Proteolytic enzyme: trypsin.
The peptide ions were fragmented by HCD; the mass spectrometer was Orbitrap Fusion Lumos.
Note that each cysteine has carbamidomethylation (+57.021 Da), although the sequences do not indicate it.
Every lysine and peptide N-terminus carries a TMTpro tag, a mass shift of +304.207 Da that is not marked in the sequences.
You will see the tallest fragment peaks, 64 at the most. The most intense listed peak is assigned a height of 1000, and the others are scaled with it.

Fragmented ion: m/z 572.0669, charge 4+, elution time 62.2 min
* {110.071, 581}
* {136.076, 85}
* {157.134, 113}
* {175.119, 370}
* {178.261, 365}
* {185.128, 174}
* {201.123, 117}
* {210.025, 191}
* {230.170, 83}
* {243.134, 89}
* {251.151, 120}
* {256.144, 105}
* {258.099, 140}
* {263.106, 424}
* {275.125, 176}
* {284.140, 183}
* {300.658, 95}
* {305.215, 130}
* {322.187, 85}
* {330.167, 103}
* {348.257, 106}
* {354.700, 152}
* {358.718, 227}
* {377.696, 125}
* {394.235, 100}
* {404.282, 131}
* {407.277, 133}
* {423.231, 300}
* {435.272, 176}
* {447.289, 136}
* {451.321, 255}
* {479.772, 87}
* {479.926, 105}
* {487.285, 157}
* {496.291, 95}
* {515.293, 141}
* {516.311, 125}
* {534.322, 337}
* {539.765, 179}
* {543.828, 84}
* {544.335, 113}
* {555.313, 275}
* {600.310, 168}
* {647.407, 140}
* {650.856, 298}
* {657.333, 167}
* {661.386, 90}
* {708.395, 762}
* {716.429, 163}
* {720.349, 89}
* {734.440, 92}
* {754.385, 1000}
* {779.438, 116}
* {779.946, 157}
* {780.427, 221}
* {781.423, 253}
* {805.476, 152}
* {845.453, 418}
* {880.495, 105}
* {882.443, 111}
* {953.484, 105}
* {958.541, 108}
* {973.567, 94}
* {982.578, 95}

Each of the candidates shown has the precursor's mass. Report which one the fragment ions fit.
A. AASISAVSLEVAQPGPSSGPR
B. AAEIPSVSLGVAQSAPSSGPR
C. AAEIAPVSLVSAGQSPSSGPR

A fits best. The b and y ion matches total 13 for A, 5 for B and 4 for C.

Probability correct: 99%
Matched peaks: 754.39 y8, 175.12 y1, 534.32 b3, 600.31 y6, 657.33 y7, 716.43 b5-H2O, 805.48 b6, 647.41 b4, 447.29 b2, 305.22 cleaved tag, 516.31 b3-H2O, 377.70 y8^2, 882.44 y9, 348.26 a1, 953.48 y10, 330.17 SLE internal, 300.66 y6^2, 973.57 b8-H2O, 734.44 b5